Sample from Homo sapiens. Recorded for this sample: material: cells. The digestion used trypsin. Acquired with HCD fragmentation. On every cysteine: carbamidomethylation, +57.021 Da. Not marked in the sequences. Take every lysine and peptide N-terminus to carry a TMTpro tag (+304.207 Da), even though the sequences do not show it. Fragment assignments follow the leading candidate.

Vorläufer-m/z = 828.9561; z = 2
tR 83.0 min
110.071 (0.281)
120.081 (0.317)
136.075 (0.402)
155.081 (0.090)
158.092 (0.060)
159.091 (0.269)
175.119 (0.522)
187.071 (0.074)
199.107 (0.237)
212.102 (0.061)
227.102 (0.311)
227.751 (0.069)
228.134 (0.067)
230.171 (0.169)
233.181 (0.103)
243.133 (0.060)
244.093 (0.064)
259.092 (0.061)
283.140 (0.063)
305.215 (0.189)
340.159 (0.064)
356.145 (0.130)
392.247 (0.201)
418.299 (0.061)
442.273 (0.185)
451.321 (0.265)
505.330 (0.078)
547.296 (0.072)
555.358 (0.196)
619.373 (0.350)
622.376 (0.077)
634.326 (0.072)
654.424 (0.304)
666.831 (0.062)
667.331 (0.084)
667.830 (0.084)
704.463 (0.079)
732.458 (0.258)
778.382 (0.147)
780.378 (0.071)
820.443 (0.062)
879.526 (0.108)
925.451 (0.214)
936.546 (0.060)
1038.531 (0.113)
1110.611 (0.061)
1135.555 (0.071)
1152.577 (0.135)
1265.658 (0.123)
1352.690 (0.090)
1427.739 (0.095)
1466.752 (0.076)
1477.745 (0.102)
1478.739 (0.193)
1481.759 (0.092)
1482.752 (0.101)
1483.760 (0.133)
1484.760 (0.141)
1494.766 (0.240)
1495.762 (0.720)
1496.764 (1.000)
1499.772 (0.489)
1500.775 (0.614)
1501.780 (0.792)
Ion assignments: 175.119 (y1 +R), 547.296 (y4 +WSV), 634.326 (y5 +S), 778.382 (y7 +GS), 925.451 (y8 +F), 1038.531 (y9 +I), 1152.577 (y10 +N), 1265.658 (y11 +L), 392.247 (b1 +S), 505.330 (b2 +L), 619.373 (b3 +N), 732.458 (b4 +I), 879.526 (b5 +F), 936.546 (b6 +G), 1110.611 (b8 +SS), 158.092 (y1-NH3), 1135.555 (y10-NH3), 704.463 (a4), 820.443 (precursor-NH3^2+), 120.081 (immonium F), 159.091 (immonium W), 305.215 (intact tag)
Candidate: SLNIFGSSWSVR [confident]
Modified residues: only the fixed ones
Monoisotopic mass: 1655.8956 Da
Precursor mass error: +1.2 ppm
Share of listed intensity explained: 29%
Bond coverage: 9 of 11
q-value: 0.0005
Neutral mass: 1655.898 Da
Residues whose order the peaks leave open: W9-V11